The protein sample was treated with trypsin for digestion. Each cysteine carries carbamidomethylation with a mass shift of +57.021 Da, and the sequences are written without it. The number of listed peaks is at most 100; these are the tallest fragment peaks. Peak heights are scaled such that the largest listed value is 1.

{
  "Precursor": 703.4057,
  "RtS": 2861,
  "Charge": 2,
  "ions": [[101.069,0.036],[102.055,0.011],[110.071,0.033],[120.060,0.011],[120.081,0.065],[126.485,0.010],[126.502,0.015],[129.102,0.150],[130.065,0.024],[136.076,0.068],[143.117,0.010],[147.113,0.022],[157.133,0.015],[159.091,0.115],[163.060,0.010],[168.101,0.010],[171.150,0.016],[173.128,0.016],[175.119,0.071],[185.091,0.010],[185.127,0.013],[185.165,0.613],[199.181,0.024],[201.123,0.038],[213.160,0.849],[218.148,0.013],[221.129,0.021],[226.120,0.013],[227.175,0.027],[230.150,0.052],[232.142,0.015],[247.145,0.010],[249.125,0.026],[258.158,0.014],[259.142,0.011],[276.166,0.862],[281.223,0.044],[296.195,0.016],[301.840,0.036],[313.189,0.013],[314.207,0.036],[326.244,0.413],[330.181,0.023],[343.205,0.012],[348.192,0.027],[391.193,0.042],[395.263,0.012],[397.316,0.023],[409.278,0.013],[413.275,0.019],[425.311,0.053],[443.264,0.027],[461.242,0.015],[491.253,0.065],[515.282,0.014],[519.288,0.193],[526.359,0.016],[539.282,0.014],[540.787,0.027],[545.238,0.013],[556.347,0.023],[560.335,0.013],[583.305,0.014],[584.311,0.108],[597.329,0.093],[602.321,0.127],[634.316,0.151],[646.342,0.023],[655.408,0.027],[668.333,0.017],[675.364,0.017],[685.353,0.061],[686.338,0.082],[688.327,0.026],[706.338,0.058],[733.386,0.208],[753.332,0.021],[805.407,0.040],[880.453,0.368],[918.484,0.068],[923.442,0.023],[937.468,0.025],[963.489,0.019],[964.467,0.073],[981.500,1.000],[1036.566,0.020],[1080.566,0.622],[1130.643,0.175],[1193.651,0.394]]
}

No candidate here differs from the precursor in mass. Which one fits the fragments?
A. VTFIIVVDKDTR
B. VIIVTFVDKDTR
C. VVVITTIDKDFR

Candidate B: VIIVTFVDKDTR.

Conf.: almost certain, 99%
Annotated peaks:
175.119,y1
276.166,y2
391.193,y3
519.288,y4
634.316,y5
733.386,y6
880.453,y7
981.500,y8
491.253,y8²⁺
1080.566,y9
540.787,y9²⁺
1193.651,y10
597.329,y10²⁺
213.160,b2
326.244,b3
425.311,b4
526.359,b5
1130.643,b10
258.158,y2-H2O
259.142,y2-NH3
963.489,y8-H2O
964.467,y8-NH3
185.165,a2
397.316,a4
173.128,VT-CO internal
199.181,II-CO internal
201.123,VT internal
221.129,TF-CO internal
227.175,II internal
247.145,FV internal
249.125,TF internal
296.195,IVT-H2O internal
314.207,IVT internal
330.181,VTF-H2O internal
348.192,VTF internal
120.081,immonium F